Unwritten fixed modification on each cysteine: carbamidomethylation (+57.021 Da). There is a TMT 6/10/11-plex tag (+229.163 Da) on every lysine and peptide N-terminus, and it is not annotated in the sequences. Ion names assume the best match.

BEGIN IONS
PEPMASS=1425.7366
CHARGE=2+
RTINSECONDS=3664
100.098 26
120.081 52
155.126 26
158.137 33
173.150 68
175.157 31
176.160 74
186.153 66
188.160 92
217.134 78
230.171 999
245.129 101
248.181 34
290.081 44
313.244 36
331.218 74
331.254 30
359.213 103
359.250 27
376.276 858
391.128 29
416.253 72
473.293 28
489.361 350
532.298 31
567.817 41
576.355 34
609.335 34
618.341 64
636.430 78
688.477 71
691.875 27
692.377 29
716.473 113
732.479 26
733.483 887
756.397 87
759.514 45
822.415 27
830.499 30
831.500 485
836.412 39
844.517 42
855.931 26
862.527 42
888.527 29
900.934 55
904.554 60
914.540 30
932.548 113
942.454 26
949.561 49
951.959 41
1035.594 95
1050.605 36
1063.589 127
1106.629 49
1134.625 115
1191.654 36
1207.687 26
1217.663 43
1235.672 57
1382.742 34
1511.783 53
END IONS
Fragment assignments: 376.28 y1+ | 489.36 y2+ | 636.43 y3+ | 733.48 y4+ | 862.53 y5+ | 949.56 y6+ | 1050.61 y7+ | 359.21 b1+ | 716.47 b2+ | 831.50 b3+ | 932.55 b4+ | 1063.59 b5+ | 1134.63 b6+ | 1235.67 b7+ | 1382.74 b8+ | 1511.78 b9+ | 756.40 b9++ | 836.41 b10++ | 900.93 b11++ | 359.25 y1-NH3+ | 844.52 y5-H2O+ | 914.54 b4-H2O+ | 1217.66 b7-H2O+ | 942.45 b12-H2O++ | 331.22 a1+ | 688.48 a2+ | 904.55 a4+ | 1035.59 a5+ | 1106.63 a6+ | 1207.69 a7+ | 217.13 internal PF-CO | 245.13 internal PF | 290.08 internal EC | 391.13 internal CET | 473.29 internal KD | 120.08 imm(F) | 230.17 cleaved tag
ID: EKDTMATFECETSEPFIK [99%]
Modified residues: only the fixed ones | Calculated mass: 2849.4436 Da | Precursor error: +5.3 ppm | Share of listed intensity explained: 83% | Protein: Titin (Ttn, A2ASS6) | Organism: Mus musculus | Observed mass: 2849.459 Da | Stretches of unproven order: none

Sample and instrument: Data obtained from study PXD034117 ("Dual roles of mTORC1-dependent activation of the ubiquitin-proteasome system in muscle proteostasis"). Sample organism: Mus musculus. The sample: material: skeletal muscle. Digest: trypsin. Instrument: Q Exactive HF.